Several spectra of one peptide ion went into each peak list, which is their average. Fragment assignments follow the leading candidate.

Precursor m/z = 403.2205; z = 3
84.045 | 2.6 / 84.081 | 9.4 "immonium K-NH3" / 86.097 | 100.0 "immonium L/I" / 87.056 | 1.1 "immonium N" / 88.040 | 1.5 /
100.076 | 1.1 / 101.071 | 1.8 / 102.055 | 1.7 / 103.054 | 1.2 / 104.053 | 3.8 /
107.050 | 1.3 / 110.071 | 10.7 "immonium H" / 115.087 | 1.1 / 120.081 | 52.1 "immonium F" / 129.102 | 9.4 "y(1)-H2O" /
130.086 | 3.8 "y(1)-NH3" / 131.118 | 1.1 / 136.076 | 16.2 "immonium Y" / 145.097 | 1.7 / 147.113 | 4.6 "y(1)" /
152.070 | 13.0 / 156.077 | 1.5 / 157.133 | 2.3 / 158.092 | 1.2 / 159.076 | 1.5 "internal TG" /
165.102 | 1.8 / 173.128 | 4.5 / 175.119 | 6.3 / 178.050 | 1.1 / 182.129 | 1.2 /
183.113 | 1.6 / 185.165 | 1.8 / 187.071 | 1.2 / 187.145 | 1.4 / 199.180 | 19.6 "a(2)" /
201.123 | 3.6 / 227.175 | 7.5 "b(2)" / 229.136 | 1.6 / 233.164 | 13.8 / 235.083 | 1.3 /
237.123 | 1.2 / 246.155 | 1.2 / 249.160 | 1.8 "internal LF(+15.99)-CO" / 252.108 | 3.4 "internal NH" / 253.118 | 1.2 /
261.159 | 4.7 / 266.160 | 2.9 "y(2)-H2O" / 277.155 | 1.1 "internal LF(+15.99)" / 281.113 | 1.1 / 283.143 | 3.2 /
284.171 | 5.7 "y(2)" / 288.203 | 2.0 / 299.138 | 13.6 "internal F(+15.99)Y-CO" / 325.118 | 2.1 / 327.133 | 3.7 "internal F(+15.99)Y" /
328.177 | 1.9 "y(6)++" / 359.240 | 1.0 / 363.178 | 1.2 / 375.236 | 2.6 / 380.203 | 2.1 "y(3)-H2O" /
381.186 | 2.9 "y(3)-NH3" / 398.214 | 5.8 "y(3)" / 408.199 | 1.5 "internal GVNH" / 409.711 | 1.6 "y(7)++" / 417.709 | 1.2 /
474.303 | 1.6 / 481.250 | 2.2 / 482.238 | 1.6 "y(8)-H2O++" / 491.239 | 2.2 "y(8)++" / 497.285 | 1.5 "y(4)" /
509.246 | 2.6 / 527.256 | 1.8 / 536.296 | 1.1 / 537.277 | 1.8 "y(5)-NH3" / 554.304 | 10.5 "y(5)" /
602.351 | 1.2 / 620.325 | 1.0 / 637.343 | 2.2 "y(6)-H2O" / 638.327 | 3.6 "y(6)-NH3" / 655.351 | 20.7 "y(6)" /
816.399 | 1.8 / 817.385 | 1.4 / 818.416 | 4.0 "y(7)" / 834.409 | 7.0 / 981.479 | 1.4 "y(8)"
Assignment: ILF(+15.99)YTGVNHK - 99%
Mods: oxidation on F3
Calculated mass: 1206.6397 Da
Cleavages seen: 8 of 9
Protein: Elongation factor G (fusA, P0A6M8)
Taxon: Escherichia coli
Residues the ladder does not order: none

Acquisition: The sample was prepared from Escherichia coli. Dissociation method: HCD.